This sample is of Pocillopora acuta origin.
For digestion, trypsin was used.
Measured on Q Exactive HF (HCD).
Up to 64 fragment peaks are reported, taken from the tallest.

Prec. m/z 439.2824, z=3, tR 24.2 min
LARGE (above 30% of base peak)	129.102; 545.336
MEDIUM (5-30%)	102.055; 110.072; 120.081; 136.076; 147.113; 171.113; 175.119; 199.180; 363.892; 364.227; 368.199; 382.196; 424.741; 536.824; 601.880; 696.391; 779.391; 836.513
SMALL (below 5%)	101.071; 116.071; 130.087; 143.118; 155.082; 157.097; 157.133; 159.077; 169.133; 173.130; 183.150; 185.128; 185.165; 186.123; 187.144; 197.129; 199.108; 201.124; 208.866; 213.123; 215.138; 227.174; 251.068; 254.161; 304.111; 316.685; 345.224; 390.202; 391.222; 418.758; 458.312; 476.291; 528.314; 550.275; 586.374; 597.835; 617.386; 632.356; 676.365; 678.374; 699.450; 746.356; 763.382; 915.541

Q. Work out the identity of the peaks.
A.
ion	m/z
immonium Q	101.071
immonium H	110.072
AV-CO internal	143.118
LA-CO internal	157.133
AV internal	171.113
y1	175.119
LA internal	185.128
a2	199.180
b2	227.174
PR internal	254.161
y3	345.224
y9+++	363.892
y9+++ isotope	364.227
PRH internal	391.222
y7++	418.758
y4	458.312
y9-NH3++	536.824
y9++	545.336
y5	586.374
y10++	601.880
b5	617.386
y6	699.450
y7	836.513

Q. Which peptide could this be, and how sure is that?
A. IIPRHLQLAVR - 99%